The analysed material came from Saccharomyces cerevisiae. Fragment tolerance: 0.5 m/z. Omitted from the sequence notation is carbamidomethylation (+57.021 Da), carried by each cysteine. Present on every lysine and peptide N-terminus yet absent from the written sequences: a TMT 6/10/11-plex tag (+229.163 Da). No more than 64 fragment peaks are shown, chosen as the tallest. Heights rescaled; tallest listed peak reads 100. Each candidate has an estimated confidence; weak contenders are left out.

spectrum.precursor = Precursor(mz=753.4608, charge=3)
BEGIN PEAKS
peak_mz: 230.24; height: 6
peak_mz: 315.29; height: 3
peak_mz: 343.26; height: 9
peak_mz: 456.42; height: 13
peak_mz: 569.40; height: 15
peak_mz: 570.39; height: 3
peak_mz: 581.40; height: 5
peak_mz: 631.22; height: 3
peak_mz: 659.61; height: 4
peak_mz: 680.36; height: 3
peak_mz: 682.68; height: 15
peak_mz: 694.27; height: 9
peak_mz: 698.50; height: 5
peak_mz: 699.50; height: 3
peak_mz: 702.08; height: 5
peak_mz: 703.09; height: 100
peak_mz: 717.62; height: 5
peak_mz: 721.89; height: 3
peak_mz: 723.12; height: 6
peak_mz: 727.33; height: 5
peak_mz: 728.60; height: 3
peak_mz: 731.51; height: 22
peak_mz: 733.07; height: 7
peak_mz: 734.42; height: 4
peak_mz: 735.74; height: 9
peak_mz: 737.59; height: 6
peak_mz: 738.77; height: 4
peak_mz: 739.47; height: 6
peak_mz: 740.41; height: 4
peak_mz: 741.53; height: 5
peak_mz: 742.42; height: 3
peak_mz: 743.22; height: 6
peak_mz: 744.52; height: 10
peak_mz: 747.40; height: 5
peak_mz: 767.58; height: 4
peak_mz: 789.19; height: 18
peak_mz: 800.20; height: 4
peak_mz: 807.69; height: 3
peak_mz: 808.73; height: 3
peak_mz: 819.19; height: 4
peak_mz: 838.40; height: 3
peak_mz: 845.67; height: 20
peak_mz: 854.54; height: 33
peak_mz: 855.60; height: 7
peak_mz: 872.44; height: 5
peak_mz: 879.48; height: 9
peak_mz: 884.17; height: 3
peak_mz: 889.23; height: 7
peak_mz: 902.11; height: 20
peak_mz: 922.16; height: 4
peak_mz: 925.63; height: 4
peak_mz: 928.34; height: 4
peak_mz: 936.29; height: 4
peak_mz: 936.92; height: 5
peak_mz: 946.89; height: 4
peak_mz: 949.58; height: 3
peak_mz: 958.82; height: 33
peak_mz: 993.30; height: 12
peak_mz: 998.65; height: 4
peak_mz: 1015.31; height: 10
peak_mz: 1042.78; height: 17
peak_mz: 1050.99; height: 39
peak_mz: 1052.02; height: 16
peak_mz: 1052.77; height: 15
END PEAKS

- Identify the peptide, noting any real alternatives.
  ILLIGDSGVGKSCLLVR
Confidence: confident, 99%

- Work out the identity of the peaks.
  315.29 a1; 343.26 b1; 456.42 b2; 569.40 b3; 570.39 b3 iso1; 581.40 y8^2; 659.61 y10^2; 703.09 y11^2; 739.47 b5; 747.40 y6; 789.19 y13^2; 800.20 b12^2; 845.67 y14^2; 854.54 b6; 855.60 b6 iso1; 902.11 y15^2; 958.82 y16^2; 993.30 b15^2; 998.65 b8; 1042.78 b16^2

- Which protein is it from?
  Ras-related protein SEC4 (SEC4, P07560), residues 23 to 39.

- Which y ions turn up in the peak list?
  y6, y8, y10, y11, y13, y14, y15 and y16.